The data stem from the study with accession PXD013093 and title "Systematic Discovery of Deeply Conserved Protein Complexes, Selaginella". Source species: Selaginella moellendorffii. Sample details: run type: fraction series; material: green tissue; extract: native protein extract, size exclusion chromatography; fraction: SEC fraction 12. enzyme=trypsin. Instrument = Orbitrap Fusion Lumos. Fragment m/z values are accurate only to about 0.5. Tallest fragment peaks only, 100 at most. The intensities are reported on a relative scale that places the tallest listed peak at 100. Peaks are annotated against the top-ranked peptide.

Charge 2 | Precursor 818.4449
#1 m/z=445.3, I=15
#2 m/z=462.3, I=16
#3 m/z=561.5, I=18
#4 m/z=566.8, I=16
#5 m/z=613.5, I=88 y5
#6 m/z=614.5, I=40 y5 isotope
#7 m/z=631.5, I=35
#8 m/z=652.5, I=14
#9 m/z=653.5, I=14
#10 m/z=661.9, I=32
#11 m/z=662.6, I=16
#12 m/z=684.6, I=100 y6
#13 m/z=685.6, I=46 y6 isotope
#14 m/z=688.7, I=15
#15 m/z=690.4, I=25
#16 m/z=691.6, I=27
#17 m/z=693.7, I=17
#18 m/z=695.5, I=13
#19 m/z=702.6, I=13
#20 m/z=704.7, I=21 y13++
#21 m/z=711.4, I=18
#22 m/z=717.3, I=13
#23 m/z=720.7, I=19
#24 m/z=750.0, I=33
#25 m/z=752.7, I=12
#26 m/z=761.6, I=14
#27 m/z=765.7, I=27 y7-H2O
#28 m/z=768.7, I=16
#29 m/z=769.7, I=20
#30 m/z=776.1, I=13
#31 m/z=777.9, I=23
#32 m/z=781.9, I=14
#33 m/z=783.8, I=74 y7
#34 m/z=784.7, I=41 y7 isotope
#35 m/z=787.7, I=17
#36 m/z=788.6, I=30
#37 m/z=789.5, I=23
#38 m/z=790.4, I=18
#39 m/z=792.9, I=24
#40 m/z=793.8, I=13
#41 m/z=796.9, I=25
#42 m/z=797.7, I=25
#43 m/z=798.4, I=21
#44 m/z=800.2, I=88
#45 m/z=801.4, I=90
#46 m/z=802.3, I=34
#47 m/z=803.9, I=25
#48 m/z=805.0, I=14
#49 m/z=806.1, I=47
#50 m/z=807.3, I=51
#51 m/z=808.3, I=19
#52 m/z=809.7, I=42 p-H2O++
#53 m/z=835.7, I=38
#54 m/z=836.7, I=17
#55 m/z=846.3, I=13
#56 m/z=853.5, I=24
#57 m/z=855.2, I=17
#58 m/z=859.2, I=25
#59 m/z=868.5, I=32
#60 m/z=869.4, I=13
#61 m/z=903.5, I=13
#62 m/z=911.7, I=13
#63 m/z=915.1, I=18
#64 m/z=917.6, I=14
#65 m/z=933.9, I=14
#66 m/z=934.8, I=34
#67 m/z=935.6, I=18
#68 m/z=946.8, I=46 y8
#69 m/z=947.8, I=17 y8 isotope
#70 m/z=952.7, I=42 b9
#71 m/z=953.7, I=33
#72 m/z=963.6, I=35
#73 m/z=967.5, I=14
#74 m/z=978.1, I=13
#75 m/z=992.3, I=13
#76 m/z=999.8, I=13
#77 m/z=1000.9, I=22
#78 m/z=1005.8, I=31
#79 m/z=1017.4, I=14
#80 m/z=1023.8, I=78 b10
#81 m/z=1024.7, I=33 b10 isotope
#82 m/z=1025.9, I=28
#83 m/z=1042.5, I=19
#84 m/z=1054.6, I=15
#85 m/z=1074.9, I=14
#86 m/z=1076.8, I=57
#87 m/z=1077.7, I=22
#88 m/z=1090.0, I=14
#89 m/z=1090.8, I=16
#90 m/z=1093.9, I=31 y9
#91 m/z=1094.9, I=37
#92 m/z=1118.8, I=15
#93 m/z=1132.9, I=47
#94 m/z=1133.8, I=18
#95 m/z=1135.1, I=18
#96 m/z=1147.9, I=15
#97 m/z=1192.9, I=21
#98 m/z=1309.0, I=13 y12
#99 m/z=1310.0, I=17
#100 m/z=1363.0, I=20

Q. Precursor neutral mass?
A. 1634.875 Da; that is (m/z − 1.00728) times 2.

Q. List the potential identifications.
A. DLVGSAFYVAPEVLR
Estimated probability: 95%
Alternative assignments: none

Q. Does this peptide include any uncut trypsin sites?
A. Count: 0.

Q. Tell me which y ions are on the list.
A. y5, y6, y7, y8, y9, y12 and y13.